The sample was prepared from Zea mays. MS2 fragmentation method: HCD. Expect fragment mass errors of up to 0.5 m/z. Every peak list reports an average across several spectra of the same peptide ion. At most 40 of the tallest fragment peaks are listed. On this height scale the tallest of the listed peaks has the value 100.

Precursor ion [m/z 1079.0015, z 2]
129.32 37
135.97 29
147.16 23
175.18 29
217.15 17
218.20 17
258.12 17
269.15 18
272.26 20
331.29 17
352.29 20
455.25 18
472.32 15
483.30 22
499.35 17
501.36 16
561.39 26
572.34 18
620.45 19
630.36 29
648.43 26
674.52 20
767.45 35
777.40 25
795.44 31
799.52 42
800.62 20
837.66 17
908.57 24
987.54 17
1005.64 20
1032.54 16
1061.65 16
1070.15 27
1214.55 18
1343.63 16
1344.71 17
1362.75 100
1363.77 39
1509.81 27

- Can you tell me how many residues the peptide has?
  Length: 21 residues.

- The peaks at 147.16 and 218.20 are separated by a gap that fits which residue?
  They sit 71.04 apart, and that matches alanine (A) (residue mass 71.04).

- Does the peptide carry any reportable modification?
  No, none to report.

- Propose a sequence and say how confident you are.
  FPGGGTMFPNGADAYIDDIAK
Probability correct: 0.99
Competing matches: none

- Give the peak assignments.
  1362.75 (y13+) | 1363.77 (y13+ iso1) | 129.32 (y1-H2O+) | 767.45 (a8+) | 795.44 (b8+) | 630.36 (b7-H2O+) | 1509.81 (y14+) | 1070.15 (p-H2O++) | 561.39 (y5+) | 648.43 (b7+) | 777.40 (b8-H2O+) | 908.57 (y8+) | 147.16 (y1+) | 1005.64 (y20++ or y9-H2O+) | 674.52 (y6+) | 620.45 (a7+) | 217.15 (a2+) | 331.29 (y3+) | 837.66 (y7+) | 218.20 (y2+) | 499.35 (b6-H2O+) | 1344.71 (y13-H2O+)

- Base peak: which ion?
  Identity of m/z 1362.75: y13+ - the last 13 residues (PNGADAYIDDIAK), charge 1+.

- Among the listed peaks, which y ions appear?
  y1, y2, y3, y5, y6, y7, y8, y13 and y14.

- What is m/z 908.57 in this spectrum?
  The ion y8+ gives the peak at m/z 908.57; it corresponds to the last 8 residues (AYIDDIAK), charge 1+.